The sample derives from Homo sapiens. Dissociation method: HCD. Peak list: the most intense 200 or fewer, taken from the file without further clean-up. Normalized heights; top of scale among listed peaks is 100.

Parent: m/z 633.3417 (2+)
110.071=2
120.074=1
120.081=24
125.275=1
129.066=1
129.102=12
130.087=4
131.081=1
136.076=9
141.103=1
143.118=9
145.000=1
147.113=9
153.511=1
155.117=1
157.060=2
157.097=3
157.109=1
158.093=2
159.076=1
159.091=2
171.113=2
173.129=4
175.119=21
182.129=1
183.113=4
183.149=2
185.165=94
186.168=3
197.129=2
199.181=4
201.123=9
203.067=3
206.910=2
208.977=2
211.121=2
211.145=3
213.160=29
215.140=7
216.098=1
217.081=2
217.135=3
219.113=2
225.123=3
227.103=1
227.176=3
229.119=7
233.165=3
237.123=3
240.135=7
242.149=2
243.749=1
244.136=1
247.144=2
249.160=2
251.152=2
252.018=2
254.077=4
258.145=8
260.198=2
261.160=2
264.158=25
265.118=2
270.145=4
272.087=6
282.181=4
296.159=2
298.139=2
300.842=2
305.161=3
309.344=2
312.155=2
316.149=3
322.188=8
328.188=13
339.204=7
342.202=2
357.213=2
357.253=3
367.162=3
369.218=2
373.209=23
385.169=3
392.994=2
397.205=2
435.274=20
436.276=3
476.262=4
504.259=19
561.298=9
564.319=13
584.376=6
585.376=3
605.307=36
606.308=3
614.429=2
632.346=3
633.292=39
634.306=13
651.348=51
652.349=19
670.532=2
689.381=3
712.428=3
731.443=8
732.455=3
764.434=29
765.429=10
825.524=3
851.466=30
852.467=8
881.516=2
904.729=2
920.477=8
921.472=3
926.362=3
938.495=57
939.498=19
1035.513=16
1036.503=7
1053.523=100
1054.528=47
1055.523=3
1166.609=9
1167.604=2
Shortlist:
#1 VLDSSLSELFR - high, 99%
PTMs: none | Molecular formula: C56H92N14O19 | Theoretical neutral mass: 1264.6663 Da | Mass error: +2.0 ppm | Share of listed intensity explained: 62% | From protein: Methylosome protein WDR77 (WDR77, Q9BQA1) | Taxon: Homo sapiens | Measured neutral mass: 1264.669 Da | Order not shown by the fragments: none
Annotated peaks: 120.081 is immonium F | 157.109 is y1-H2O | 158.093 is y1-NH3 | 173.129 is int(SL-CO) | 175.119 is y1 | 183.113 is int(SL-H2O) | 185.165 is a2 | 186.168 is a2 iso1 | 201.123 is int(SL) | 203.067 is int(DS) | 213.160 is b2 | 217.081 is int(SE) | 229.119 is int(LD) | 233.165 is int(LF-CO) | 261.160 is int(LF) | 298.139 is int(LDS-H2O) | 305.161 is y2-NH3 | 316.149 is int(LDS) | 322.188 is y2 | 328.188 is b3 | 397.205 is b4-H2O | 435.274 is y3 | 436.276 is y3 iso1 | 564.319 is y4 | 651.348 is y5 | 652.349 is y5 iso1 | 764.434 is y6 | 851.466 is y7 | 852.467 is y7 iso1 | 920.477 is y8-H2O | 938.495 is y8 | 939.498 is y8 iso1 | 1035.513 is y9-H2O | 1036.503 is y9-NH3 | 1053.523 is y9 | 1054.528 is y9 iso1 | 1055.523 is y9 iso2 | 1166.609 is y10 | 1167.604 is y10 iso1